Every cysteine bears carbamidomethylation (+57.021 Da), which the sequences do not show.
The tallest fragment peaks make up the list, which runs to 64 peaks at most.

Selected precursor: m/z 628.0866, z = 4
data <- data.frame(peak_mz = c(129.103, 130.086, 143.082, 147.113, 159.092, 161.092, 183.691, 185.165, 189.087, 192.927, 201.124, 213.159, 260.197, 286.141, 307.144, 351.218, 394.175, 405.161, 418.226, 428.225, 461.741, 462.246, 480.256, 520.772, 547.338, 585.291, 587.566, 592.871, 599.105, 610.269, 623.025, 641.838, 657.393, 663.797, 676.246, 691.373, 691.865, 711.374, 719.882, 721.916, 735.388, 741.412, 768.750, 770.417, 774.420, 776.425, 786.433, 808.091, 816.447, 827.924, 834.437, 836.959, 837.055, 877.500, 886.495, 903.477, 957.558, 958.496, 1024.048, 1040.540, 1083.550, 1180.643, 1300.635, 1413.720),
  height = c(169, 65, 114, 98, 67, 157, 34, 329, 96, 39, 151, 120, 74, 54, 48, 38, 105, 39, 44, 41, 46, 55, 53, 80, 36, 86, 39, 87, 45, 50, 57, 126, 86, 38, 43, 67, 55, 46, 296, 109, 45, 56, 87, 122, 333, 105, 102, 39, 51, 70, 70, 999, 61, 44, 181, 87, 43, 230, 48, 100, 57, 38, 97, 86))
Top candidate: STTGRLLNDLGVLEHSQRAWQK (confident)
Elemental formula: C108H177N35O34
Explained intensity: 37%
Backbone bonds with an ion: 11 of 21
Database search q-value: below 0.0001
Protein match: Transmembrane protein 214 (LOC113502830, A0A7E5WJ62)
Observed mass: 2508.317 Da
Stretches of unproven order: T3-D9, Q17-Q21
Peak annotations:
  129.103 y1-H2O
  130.086 y1-NH3
  147.113 y1
  159.092 immonium W
  161.092 a2
  189.087 b2
  286.141 DLG internal
  428.225 y10 3+
  480.256 y12 3+
  520.772 y8 2+
  585.291 y9 2+
  641.838 y10 2+
  691.373 y11 2+
  711.374 y12-NH3 2+
  719.882 y12 2+
  774.420 y20 3+
  776.425 y13 2+
  808.091 y21 3+
  816.447 y6
  903.477 y7
  958.496 b9
  1040.540 y8

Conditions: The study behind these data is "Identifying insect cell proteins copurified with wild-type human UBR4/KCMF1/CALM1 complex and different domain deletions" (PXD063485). The origin of the sample is Trichoplusia ni. Conditions of this sample: strain: High Five cells; material: purified recombinant human UBR4/KCMF1/CALM1 complex with copurified insect proteins; extract: HisTrap affinity and size-exclusion purification. The digesting enzyme was trypsin. Data were collected with HCD fragmentation on Orbitrap Exploris 480.